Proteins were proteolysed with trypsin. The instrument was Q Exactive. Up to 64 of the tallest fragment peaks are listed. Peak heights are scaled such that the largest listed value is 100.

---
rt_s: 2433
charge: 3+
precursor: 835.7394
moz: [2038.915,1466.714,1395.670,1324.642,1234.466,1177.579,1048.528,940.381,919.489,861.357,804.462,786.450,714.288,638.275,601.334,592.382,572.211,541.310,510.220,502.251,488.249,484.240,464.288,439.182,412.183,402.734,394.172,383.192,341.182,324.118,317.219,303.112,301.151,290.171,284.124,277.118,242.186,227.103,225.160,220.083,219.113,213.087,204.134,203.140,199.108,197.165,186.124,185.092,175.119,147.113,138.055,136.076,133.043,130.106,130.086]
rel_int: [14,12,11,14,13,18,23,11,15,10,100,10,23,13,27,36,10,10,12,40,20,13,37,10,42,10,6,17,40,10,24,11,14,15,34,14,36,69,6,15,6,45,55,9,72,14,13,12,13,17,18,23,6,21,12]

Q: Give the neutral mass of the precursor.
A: 2504.196 Da, from (m/z − 1.00728) × 3.

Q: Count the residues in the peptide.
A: Residue count: 22.

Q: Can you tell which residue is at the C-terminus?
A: Lysine (K)

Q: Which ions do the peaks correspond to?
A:
| m/z | ion |
|---|---|
| 804.462 | y7 |
| 204.134 | y2 |
| 412.183 | int. PDAQ |
| 341.182 | int. PDK |
| 464.288 | y4 |
| 242.186 | b2 |
| 592.382 | y5 |
| 284.124 | int. PDA |
| 601.334 | int. PDKFL |
| 317.219 | y3 |
| 1048.528 | y9 |
| 488.249 | int. PDKF |
| 1177.579 | y10 |
| 147.113 | y1 |
| 919.489 | y8 |
| 1324.642 | y11 |
| 186.124 | y2-H2O |
| 638.275 | int. PEPDAQ |
| 1466.714 | y13 |
| 510.220 | int. PEPDA |
| 130.086 | y1-NH3 |
| 1395.670 | y12 |
| 303.112 | int. C(cam)AA |
| 572.211 | int. PDAQC(cam) |
| 402.734 | y7²⁺ |
| 786.450 | y7-H2O |
| 439.182 | int. PEPD |
| 133.043 | immonium C(cam) |
| 225.160 | b2-NH3 |

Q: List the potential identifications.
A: LKPEPDAQC(cam)AAFQ(deam)EDPDKFLGK [confident]

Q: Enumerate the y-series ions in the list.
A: y1, y2, y3, y4, y5, y7, y8, y9, y10, y11, y12 and y13.

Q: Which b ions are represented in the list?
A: b2.